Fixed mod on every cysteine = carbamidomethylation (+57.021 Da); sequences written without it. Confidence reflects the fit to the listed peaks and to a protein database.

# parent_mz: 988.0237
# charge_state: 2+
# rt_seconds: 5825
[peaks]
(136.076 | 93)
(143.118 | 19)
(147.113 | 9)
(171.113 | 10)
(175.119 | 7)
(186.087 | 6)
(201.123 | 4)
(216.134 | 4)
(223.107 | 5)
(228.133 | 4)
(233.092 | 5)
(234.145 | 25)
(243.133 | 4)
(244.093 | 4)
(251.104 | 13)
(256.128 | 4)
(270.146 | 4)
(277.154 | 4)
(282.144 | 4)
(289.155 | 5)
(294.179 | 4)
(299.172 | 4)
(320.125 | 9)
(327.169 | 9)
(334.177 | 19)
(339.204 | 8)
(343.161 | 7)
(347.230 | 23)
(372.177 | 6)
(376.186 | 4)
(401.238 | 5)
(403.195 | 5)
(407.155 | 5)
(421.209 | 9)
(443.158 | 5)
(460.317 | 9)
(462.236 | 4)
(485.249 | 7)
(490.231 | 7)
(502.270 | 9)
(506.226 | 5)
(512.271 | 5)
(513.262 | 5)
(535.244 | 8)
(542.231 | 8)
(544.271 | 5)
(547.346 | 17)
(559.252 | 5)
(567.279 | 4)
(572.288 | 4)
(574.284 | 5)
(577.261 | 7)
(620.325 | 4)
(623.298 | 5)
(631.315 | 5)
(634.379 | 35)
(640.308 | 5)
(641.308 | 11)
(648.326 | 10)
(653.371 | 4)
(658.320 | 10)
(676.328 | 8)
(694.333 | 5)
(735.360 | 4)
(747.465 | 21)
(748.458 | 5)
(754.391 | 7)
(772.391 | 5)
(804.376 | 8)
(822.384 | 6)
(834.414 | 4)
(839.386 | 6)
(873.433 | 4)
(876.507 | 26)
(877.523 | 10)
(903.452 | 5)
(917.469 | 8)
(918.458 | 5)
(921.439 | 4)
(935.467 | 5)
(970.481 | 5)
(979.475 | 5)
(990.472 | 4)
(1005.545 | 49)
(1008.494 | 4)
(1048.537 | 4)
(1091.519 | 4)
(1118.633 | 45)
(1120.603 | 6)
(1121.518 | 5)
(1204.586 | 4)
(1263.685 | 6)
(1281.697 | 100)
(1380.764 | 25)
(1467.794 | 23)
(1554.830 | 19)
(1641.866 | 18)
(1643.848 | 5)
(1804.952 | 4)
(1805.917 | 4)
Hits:
  GIYSSSVYLEEISSIISK 0.99
PTMs: none
Molecular formula: C89H143N19O31
Precursor error: +6.6 ppm
Explained intensity: 67%
Bond coverage: 16 of 17
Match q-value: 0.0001
Organism: Homo sapiens
Order not fixed by the main ion series: G1-I2
Peaks accounted for:
147.113,y1+
234.145,y2+
347.230,y3+
460.317,y4+
547.346,y5+
634.379,y6+
747.465,y7+
876.507,y8+
1005.545,y9+
1118.633,y10+
1281.697,y11+
1380.764,y12+
1467.794,y13+
1554.830,y14+
1641.866,y15+
171.113,b2+
334.177,b3+
421.209,b4+
970.481,b9+
216.134,y2-H2O+
1263.685,y11-H2O+
403.195,b4-H2O+
490.231,b5-H2O+
577.261,b6-H2O+
676.328,b7-H2O+
143.118,a2+
201.123,int IS
223.107,int YS-CO
233.092,int YS-H2O
243.133,int LE
251.104,int YS
277.154,int IY
372.177,int LEE
401.238,int ISSI
535.244,int YLEE
136.076,Y immonium

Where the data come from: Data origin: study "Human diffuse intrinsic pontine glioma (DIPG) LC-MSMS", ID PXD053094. Sampled organism(s): Homo sapiens. The study examines how H3.3K27M oncohistones drive CREB5/ID1 expression to sustain stem-like states in diffuse intrinsic pontine glioma cells, and how CREB5 cooperates with BRG1. Flag-tag immunoprecipitation coupled with mass spectrometry was used to identify interaction partners of a Flag-tagged bait, compared with an empty-vector control. Conditions of this sample: material: anti-Flag immunoprecipitate from whole-cell lysate; extract: Flag affinity pull-down, SDS-PAGE gel bands. Protease for the digest: trypsin. Fragmentation: HCD; instrument: Q Exactive HF.